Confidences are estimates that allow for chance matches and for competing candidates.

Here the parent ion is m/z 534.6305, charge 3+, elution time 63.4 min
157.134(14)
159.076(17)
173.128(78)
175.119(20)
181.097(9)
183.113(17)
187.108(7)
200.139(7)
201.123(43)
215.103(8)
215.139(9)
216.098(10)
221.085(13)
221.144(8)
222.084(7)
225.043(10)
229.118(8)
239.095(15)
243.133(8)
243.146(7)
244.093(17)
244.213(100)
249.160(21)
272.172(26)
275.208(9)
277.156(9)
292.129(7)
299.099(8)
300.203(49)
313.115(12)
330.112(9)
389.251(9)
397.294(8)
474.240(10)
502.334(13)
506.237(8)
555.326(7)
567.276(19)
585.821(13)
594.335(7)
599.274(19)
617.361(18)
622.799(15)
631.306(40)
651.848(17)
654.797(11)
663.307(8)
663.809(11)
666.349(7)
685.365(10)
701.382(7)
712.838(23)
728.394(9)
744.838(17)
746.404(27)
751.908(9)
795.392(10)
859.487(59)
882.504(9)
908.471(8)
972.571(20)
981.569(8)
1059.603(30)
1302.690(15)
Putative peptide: VTVDQSILEDLNKK (very high)
Mods: none | Formula: C69H120N18O25 | Monoisotopic mass: 1600.8672 Da | Explained intensity: 37% | Bond coverage: 13 of 13 | Protein match: Diaphanous protein, putative (EHI_125300, C4M622) | Organism: Entamoeba histolytica | Precursor neutral mass: 1600.870 Da | Order not fixed by the main ion series: none
Ions assigned:
- 173.128: a2
- 183.113: b2-H2O
- 201.123: b2
- 275.208: y2
- 389.251: y3
- 502.334: y4
- 585.821: y10-NH3++
- 594.335: y10++
- 617.361: y5
- 651.848: y11++
- 701.382: y12++
- 728.394: b13++
- 746.404: y6
- 751.908: y13++
- 859.487: y7
- 972.571: y8
- 1059.603: y9
- 1302.690: y11

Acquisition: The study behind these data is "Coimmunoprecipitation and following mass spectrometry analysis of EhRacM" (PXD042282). The biological source of the sample is Entamoeba histolytica HM-1:IMSS. Sample conditions: strain: HM-1:IMSS; material: trophozoites; genotype: empty vector (pEhEx-HA mock); treatment: DSP crosslinking; medium: BIS medium; extract: anti-HA co-immunoprecipitation eluate. Peptides were generated by digestion with trypsin. Measured on Orbitrap Fusion Lumos.